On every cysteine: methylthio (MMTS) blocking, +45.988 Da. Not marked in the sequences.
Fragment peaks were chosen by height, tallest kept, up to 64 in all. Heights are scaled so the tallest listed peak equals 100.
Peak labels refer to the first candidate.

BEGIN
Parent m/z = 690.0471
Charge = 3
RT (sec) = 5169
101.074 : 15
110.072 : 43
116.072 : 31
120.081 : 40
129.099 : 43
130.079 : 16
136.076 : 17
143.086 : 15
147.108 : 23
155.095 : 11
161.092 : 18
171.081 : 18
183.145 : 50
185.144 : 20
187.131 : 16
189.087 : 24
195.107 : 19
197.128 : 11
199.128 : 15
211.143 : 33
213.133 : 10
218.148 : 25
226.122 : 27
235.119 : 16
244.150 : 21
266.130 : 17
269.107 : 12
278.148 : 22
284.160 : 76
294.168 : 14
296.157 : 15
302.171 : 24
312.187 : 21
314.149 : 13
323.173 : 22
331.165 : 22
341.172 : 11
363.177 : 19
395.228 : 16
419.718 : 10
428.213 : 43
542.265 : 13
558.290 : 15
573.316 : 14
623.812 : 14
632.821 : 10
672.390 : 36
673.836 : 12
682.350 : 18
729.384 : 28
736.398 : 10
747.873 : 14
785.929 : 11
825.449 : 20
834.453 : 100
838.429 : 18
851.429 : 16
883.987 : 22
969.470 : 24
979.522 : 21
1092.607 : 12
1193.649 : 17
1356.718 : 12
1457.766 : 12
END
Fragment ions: 218.148 (y2 +AK); 736.398 (y6); 851.429 (y7 +D); 979.522 (y8 +K); 1092.607 (y9 +I); 1193.649 (y10 +T); 1356.718 (y11 +Y); 1457.766 (y12 +T); 729.384 (y12^2+); 785.929 (y13^2+ +L); 834.453 (y14^2+ +P); 883.987 (y15^2+ +V); 189.087 (b2 +ST); 302.171 (b3 +I); 825.449 (y14-H2O^2+); 284.160 (b3-H2O); 161.092 (a2); 120.081 (F immonium); 136.076 (Y immonium)
Peptide candidates:
* STIVPLTYTIKDNKFEAK, 99%
Mods: none; Elemental formula: C95H154N22O29; Error: -2.8 ppm; Share of listed intensity explained: 36%; Measured neutral mass: 2067.119 Da; Residues whose order the peaks leave open: S1-T2, N13-E16, A17-K18

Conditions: In terms of species, the sample is from Campylobacter jejuni subsp. jejuni 81116. Sample conditions: strain: 81116; genome: CP000814; material: cells; extract: periplasmic proteins (osmotic shock, TCA precipitation); medium: BHI with 5% fetal bovine serum; time: 16-18 h; setting: microaerobic, 37 °C. For digestion, trypsin was used. Instrument of acquisition: Q Exactive.